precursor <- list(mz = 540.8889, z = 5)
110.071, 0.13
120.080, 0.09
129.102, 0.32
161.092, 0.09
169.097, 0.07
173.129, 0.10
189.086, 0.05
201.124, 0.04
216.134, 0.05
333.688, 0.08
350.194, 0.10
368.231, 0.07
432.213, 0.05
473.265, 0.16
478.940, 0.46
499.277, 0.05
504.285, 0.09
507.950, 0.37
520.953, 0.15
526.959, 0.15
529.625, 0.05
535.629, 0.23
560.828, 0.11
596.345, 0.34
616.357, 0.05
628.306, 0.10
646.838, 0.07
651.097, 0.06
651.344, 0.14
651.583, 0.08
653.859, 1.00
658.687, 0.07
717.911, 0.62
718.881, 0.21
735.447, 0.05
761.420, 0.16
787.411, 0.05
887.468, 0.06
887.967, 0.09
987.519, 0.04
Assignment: VDGKNNVTVTVHPAVGDFDGFQKKK
Match confidence: 90%
Close rivals: none in contention
Calculated monoisotopic mass: 2699.4031 Da
Share of listed intensity explained: 21%
Source protein: Glycoside hydrolase family 31 (Amuc_1008, B2UQU9)
Protein positions: 729-753
Taxon: Akkermansia muciniphila
Residues the ladder does not order: V1-N6, T8-V9, T10-V11, P13-D17, F18-D19, G20-K25
Fragment matches: y1-H2O (129.102), y13^2 (718.881), immonium H (110.071), b6 (628.306), y16^2 13C (887.967), immonium F (120.080), y6^2 (368.231), y18^3 (658.687), y16^2 (887.468), y8^2 (499.277), y14^2 (787.411), y6 (735.447), y18^2 (987.519)

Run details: This sample is of Akkermansia muciniphila ATCC BAA-835 origin. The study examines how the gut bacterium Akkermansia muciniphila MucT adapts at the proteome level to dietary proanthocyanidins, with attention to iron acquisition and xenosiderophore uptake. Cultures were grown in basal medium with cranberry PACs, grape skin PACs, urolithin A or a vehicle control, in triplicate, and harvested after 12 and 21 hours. Sample details: strain: MucT (ATCC BAA-835); material: cells; medium: basal medium; treatment: vehicle control; time: 21 h. Digestion was done with trypsin. The peptide ions were fragmented by HCD; the mass spectrometer was Orbitrap Exploris 480.